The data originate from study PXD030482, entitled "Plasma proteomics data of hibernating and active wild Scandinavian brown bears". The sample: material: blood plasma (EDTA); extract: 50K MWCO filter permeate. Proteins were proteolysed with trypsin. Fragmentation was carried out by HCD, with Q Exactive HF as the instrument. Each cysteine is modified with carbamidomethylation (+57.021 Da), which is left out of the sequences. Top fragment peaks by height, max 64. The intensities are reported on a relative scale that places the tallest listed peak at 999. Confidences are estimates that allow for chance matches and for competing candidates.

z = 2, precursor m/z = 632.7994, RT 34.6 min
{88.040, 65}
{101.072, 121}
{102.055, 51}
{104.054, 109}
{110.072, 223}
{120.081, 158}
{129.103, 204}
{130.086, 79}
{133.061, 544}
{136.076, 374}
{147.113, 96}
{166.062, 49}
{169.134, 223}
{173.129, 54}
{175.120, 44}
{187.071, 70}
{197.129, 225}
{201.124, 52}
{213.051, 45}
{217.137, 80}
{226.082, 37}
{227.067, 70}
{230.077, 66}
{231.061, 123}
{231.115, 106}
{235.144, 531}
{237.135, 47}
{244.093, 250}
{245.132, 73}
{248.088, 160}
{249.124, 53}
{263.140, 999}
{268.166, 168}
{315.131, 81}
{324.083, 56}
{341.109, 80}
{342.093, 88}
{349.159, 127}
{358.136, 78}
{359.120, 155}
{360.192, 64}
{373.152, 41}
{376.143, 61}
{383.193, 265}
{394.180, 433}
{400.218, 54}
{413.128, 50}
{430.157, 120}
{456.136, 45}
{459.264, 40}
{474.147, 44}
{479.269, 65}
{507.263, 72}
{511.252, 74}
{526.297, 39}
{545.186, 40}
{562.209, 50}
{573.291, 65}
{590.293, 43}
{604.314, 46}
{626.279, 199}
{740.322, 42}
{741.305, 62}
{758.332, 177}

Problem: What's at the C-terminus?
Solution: Asparagine (N).

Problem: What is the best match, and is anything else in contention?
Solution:
- YVMLPVADQDN | near certain, 99%

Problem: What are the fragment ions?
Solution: {"Imm-D": 88.040, "Imm-Q": 101.072, "Imm-M": 104.054, "y1": 133.061, "Imm-Y": 136.076, "int(PV-CO)": 169.134, "int(AD)": 187.071, "int(PV)": 197.129, "y2-H2O": 230.077, "y2-NH3": 231.061, "int(VM)": 231.115, "a2": 235.144, "int(DQ)": 244.093, "b2-H2O": 245.132, "y2": 248.088, "b2": 263.140, "int(PVA)": 268.166, "int(ADQ)": 315.131, "y3-H2O": 358.136, "y3-NH3": 359.120, "y3": 376.143, "int(PVAD)": 383.193, "b3": 394.180, "int(ADQD)": 430.157, "y4-NH3": 474.147, "a4": 479.269, "b4": 507.263, "int(PVADQ)": 511.252, "y5-NH3": 545.186, "y5": 562.209, "b5": 604.314, "int(PVADQD)": 626.279, "y7-H2O": 740.322, "y7-NH3": 741.305, "y7": 758.332}

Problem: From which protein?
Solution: Haptoglobin (A0A452S2W8, Ursus americanus), residues 238 to 248 (shared; other genes: 1).

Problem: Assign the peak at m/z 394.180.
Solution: What appears at m/z 394.180 is b3, namely the first 3 residues (YVM), charge 1+.

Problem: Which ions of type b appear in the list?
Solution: b2, b3, b4 and b5.

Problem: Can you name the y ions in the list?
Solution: y1, y2, y3, y5 and y7.